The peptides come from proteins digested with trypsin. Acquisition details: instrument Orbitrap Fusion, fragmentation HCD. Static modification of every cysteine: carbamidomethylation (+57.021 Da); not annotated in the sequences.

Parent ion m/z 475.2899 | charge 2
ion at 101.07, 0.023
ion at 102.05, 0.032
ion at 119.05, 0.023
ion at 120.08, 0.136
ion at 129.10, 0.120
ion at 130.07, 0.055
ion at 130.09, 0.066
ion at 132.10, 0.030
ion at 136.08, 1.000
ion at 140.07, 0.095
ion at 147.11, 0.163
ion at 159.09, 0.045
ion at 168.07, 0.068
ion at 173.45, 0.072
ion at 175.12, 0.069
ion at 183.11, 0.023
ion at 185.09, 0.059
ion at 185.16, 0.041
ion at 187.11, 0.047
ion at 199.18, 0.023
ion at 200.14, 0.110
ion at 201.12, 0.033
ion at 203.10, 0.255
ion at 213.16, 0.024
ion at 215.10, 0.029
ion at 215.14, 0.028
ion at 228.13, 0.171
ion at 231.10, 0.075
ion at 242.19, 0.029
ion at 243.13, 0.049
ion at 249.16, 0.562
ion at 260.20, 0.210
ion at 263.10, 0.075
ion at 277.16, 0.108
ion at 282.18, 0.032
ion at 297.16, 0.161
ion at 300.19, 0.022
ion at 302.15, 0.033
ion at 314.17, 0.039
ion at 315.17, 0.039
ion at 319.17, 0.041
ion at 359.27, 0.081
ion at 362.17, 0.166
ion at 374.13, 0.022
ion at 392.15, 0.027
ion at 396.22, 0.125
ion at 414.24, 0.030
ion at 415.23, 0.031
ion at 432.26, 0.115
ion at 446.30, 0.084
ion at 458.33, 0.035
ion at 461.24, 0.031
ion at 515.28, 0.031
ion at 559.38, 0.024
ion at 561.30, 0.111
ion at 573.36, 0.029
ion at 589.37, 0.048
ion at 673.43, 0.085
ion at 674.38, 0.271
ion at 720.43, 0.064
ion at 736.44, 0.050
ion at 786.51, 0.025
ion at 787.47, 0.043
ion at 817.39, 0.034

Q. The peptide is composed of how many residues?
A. Length: 8 residues.

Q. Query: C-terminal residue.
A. Lysine, symbol K.

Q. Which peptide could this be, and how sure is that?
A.
  YINISVIK, 0.99

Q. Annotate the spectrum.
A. y1 147.11; y2 260.20; y3 359.27; y4 446.30; y5 559.38; y6 673.43; y7 786.51; b2 277.16; y1-H2O 129.10; y1-NH3 130.09; y2-H2O 242.19; y4-NH3²⁺ 215.14; a2 249.16; IS-H2O internal 183.11; VI-CO internal 185.16; SV internal 187.11; IN-CO internal 200.14; IS internal 201.12; VI internal 213.16; IN internal 228.13; ISV-H2O internal 282.18; NIS-H2O internal 297.16; ISV internal 300.19; NIS internal 315.17; NISV internal 414.24; Imm-Y 136.08